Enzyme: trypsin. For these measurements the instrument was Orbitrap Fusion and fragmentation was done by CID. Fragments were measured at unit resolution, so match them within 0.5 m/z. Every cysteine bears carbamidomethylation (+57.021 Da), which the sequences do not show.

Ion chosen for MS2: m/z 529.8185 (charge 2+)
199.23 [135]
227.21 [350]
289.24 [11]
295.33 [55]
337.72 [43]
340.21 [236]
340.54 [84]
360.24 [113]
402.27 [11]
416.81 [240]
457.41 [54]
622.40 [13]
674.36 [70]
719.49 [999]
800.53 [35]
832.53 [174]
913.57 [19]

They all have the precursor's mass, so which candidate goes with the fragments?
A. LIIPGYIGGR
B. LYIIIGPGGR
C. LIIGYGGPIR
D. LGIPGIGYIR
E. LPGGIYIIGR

Best fit: A

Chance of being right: 0.99
Fragment assignments: 289.24 y3, 402.27 y4, 622.40 y6, 719.49 y7, 360.24 y7 2+, 832.53 y8, 416.81 y8 2+, 227.21 b2, 340.21 b3, 199.23 a2